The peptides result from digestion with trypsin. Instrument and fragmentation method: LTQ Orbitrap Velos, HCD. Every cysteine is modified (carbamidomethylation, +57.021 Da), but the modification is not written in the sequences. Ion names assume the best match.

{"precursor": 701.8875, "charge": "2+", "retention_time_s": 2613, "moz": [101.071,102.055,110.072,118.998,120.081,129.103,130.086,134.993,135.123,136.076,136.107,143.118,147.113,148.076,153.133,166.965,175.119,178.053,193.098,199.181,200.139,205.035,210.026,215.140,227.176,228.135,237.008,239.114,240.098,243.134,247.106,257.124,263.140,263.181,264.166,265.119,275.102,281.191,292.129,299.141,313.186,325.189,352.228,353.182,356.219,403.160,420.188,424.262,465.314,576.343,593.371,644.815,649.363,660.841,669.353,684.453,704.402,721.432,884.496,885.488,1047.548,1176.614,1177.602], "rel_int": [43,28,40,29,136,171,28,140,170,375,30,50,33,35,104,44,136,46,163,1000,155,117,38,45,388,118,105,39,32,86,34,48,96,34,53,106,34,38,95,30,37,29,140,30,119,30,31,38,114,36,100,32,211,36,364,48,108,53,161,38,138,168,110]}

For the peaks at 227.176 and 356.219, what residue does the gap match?
Here the gap is 129.043, a match for glutamate (E) with its residue mass of 129.043.

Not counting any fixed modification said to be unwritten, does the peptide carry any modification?
Yes, specifically a heavy SILAC label on K11.

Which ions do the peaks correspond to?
[(199.181, "a2"), (227.176, "b2"), (136.076, "immonium Y"), (135.123, "y1-H2O"), (1176.614, "y9"), (884.496, "y7"), (352.228, "y3"), (1047.548, "y8"), (356.219, "b3"), (465.314, "y4"), (704.402, "y6-NH3"), (153.133, "y1"), (593.371, "y5"), (292.129, "internal YQ"), (243.134, "internal IE"), (721.432, "y6"), (264.166, "y2-NH3"), (257.124, "internal QQ"), (215.140, "internal IE-CO"), (101.071, "immonium Q"), (281.191, "y2"), (313.186, "internal QLA"), (576.343, "y5-NH3"), (263.181, "y2-H2O"), (420.188, "internal YQQ"), (136.107, "y1-NH3"), (102.055, "immonium E")]

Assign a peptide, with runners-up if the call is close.
1) LIEYYQQLAQK(+6.02): 99%

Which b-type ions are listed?
b2 and b3.

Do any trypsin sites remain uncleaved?
None were missed.

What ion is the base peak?
That peak, m/z 199.181, is a2: the first 2 residues (LI), charge 1+, minus CO.